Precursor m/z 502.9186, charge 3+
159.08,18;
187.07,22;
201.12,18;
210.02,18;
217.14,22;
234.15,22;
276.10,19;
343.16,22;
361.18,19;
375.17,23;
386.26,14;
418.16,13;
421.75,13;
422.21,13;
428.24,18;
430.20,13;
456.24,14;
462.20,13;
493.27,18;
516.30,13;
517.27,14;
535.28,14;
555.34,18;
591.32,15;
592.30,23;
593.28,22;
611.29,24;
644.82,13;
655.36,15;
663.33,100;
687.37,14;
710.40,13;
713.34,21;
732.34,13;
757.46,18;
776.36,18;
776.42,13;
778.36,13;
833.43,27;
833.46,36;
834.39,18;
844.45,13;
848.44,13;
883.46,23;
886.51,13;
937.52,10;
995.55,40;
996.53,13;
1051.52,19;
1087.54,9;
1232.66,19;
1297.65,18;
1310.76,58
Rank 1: ADIGVAM[Oxidation]GIAGSDVSK - almost certain
Modified residues: oxidation on M7; Bonds covered: 8 of 15; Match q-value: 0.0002; Observed mass: 1505.734 Da
Annotated peaks:
- y7+, 663.33
- y9+, 833.43
- int GVAM[Oxidation], 375.17
- y6+, 592.30
- y2+, 234.15
- b2+, 187.07
- b8-H2O+, 713.34
- y11+, 1051.52
- int AM[Oxidation]G, 276.10
- b5+, 456.24
- y5+, 535.28
- y8+, 776.42

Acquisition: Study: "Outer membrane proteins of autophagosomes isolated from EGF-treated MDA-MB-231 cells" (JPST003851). Species of origin: Homo sapiens. The proteins had been digested by trypsin. Instrument of acquisition: LTQ Orbitrap Velos.